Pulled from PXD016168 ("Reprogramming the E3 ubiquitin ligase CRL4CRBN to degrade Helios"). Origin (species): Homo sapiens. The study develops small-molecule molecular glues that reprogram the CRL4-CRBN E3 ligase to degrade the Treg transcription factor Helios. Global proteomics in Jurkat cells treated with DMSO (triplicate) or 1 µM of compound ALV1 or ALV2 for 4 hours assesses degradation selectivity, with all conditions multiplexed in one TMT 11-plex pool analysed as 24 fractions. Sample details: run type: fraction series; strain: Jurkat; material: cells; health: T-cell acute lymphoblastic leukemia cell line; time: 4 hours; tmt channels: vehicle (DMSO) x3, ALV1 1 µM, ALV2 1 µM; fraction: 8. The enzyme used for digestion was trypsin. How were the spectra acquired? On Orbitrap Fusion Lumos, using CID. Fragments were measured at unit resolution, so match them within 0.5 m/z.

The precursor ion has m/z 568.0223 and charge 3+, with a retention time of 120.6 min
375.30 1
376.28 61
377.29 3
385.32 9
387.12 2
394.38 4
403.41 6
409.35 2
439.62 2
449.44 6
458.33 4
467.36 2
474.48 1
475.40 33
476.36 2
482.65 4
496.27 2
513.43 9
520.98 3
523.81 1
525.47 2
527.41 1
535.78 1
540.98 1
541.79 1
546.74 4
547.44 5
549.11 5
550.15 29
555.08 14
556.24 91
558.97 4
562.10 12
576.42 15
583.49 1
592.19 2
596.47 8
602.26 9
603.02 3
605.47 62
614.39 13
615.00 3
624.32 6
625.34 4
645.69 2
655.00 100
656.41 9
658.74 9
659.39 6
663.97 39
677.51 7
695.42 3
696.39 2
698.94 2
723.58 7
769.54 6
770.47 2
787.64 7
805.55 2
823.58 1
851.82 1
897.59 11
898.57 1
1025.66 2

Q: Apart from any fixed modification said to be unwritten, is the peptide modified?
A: Yep: a TMT 6/10/11-plex tag on the N-terminus and a TMT 6/10/11-plex tag on K11.

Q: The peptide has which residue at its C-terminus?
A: Lysine (K).

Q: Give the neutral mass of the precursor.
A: Multiplying (m/z − 1.00728) by 3 gives a neutral mass of 1701.045 Da.

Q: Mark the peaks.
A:
mz,ion
376.28,y1 +K[+229.1629]
475.40,y2 +V
576.42,y3 +T
677.51,y4 +T
805.55,y5 +Q
403.41,y5^2+
656.41,b4
769.54,b5 +L
385.32,b5^2+
897.59,b6 +Q
449.44,b6^2+
1025.66,b7 +Q
513.43,b7^2+
614.39,b9^2+ +TT
663.97,b10^2+ +V
659.39,y4-H2O
555.08,b8-H2O^2+
605.47,b9-H2O^2+
655.00,b10-H2O^2+
562.10,p-H2O^3+
377.29,y1 isotope
476.36,y2 isotope
770.47,b5 isotope
898.57,b6 isotope

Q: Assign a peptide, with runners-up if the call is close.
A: [+229.1629]-ALLELQQTTVK[+229.1629] (0.99)

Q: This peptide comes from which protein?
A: BRCA2-interacting transcriptional repressor EMSY (EMSY, Q7Z589), residues 778 to 788.

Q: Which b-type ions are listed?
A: b4, b5, b6, b7, b9 and b10.